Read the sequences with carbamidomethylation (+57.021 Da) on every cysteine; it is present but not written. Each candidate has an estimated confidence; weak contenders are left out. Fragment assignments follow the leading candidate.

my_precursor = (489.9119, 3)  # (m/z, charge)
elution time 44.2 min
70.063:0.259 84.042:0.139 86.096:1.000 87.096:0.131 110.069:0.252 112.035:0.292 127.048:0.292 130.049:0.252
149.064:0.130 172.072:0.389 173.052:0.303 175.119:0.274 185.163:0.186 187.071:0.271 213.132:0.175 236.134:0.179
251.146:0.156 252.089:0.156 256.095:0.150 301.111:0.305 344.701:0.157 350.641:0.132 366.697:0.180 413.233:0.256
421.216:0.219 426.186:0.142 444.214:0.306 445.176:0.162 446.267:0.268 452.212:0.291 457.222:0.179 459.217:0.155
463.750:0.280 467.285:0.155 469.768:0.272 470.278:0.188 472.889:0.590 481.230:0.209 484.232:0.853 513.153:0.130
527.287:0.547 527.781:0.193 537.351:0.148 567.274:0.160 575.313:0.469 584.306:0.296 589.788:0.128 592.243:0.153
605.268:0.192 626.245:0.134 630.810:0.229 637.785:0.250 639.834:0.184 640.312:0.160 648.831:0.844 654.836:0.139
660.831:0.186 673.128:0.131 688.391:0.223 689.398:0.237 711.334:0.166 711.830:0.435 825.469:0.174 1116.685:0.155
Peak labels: Imm-L/I = 86.096, Imm-H = 110.069, b2 = 172.072, y1 = 175.119, b3 = 301.111, y6++ = 344.701, y7++ = 413.233, y4 = 446.267, y8++ = 469.768, precursor-NH3+++ = 484.232, b5-NH3 = 513.153, y9++ = 527.287, y5 = 575.313, y10++ = 584.306, b6-NH3 = 626.245, y11-H2O++ = 639.834, y11-NH3++ = 640.312, y11++ = 648.831, y6 = 688.391, y7 = 825.469
Match: GNENDLHIESLAR, 99%
Protein: Cysteine proteinase inhibitor (L484_004721, W9RU19)
Order taken from the database: G1-N2, S10-A12

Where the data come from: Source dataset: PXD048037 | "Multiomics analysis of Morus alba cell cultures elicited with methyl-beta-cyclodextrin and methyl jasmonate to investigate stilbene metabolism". The sample was obtained from Morus alba. Recorded for this sample: material: suspension culture cells; extract: total protein, phenol extraction, tryptic digest. Digestion enzyme: trypsin. The instrument in this experiment was 6550 iFunnel Q-TOF LC/MS; ions were fragmented by CID.